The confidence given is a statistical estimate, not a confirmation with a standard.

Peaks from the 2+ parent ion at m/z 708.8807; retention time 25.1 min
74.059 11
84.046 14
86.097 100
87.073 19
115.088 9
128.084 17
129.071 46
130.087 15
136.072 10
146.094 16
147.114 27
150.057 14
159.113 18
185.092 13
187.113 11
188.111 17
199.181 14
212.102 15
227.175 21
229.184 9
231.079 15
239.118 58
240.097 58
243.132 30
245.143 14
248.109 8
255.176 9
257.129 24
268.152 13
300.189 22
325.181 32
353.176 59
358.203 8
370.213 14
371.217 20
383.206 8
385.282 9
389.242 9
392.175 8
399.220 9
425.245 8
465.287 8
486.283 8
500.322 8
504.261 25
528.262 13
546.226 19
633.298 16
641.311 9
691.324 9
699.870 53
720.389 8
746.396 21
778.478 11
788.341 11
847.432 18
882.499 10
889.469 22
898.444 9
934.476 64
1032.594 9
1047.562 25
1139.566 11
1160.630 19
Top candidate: QQILSTLEDELK (99%)
Mods: none
Chemical formula: C61H105N15O23
Monoisotopic mass: 1415.7508 Da
Intensity explained: 58%
Backbone bonds with an ion: 9 of 11
Species: Apis mellifera
Neutral mass: 1415.747 Da
Cleavage: one end was not made by the enzyme
Residues whose order the peaks leave open: E10-L11
Assignments:
ion	m/z
immonium T	74.059
immonium E-H2O	84.046
immonium L/I	86.097
y1-NH3	130.087
y1	147.114
internal-IL-CO	199.181
internal-IL	227.175
b2-H2O	239.118
b2-NH3	240.097
internal-LE	243.132
b2	257.129
b3-NH3	353.176
b3	370.213
y3-H2O	371.217
y3	389.242
b4-H2O	465.287
y4	504.261
y5	633.298
p-H2O^2	699.870
y6	746.396
y7	847.432
y8	934.476
y9	1047.562
b10-H2O	1139.566
y10	1160.630

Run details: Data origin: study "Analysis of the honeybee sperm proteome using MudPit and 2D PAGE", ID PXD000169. Organism(s): Apis mellifera. Conditions of this sample: material: sperm; time: adult male, 2-3 weeks after emergence; method: MudPIT, strong cation exchange then C18, Agilent QTOF. Enzyme used for proteolysis: trypsin.